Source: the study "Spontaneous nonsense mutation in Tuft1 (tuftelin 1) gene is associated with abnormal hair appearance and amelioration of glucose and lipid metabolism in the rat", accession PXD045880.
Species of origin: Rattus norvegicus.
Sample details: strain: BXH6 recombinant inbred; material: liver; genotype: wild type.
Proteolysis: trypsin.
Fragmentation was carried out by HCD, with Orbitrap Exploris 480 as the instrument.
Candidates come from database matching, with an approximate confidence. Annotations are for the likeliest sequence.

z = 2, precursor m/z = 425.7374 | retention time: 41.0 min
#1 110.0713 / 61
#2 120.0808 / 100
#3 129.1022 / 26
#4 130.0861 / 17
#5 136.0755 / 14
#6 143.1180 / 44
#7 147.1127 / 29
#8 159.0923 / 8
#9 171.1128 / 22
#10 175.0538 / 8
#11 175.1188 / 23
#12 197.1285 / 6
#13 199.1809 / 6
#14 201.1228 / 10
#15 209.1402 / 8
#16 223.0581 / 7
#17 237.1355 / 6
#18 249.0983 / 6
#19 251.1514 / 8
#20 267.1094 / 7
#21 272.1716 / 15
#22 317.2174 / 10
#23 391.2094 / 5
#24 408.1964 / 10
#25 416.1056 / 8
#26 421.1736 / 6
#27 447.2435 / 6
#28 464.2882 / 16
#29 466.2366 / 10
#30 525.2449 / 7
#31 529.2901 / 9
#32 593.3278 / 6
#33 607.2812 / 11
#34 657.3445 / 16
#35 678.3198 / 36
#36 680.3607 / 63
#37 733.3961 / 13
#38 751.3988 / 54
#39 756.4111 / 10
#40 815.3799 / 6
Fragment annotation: 120.0808 is imm F, 129.1022 is y1-H2O+, 130.0861 is y1-NH3+, 143.1180 is a2+, 147.1127 is y1+, 171.1128 is b2+, 317.2174 is y3+, 421.1736 is int. SEFG, 464.2882 is y4+, 593.3278 is y5+, 680.3607 is y6+, 751.3988 is y7+
Match: VASEFGLK
ID confidence: 0.99
Precursor error: +0.7 ppm
Explained intensity: 54%
Bonds covered: 6 of 7
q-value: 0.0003
Protein: Cystathionine gamma-lyase (Cth, P18757)
Location: 123-130
Species: Rattus norvegicus
Residues the ladder does not order: G6-L7